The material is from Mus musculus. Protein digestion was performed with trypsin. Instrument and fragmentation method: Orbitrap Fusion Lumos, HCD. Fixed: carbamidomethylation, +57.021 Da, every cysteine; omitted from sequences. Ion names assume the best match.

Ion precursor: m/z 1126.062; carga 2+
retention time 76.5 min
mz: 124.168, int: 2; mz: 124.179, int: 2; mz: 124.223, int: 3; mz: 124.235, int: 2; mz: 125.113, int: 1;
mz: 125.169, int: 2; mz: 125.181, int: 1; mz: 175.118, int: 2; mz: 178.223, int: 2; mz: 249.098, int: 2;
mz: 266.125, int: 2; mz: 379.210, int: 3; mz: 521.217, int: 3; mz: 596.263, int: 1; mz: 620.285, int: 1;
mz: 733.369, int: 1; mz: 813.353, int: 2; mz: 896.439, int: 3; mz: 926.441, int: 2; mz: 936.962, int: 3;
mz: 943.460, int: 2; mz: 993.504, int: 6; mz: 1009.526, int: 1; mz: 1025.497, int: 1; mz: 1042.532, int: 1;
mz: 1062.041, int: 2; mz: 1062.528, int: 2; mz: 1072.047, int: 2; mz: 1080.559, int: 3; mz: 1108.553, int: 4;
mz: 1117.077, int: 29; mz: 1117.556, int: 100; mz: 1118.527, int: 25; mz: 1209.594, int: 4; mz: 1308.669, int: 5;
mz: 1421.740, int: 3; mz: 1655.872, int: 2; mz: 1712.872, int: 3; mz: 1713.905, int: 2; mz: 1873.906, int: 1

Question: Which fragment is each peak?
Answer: y(1) +R 175.118; y(4) +CGE 521.217; y(5) +V 620.285; y(6) +L 733.369; y(7) +Y 896.439; y(8) +L 1009.526; y(9) +A 1080.559; y(10) +E 1209.594; y(11) +V 1308.669; y(12) +L 1421.740; y(14) +PH 1655.872; y(15) +G 1712.872; y(16)++ +C 936.962; y(17)++ +L 993.504; y(18)++ +H 1062.041; b(2) +QH 266.125; b(3) +L 379.210; b(5) +CG 596.263; b(8) +PHL 943.460; b(9) +V 1042.532; y(9)-H2O 1062.528; b(2)-NH3 249.098; b(7)-NH3 813.353; b(8)-NH3 926.441; b(9)-NH3 1025.497; b(15)-NH3 1713.905; b(16)-NH3 1873.906; p-NH3++ 1117.556

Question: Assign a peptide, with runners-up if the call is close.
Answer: QHLCGPHLVEALYLVCGER, secure, 99%

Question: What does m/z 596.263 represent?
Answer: m/z: 596.263 | Ion: b(5) | Description: the first 5 residues (QHLCG), charge 1+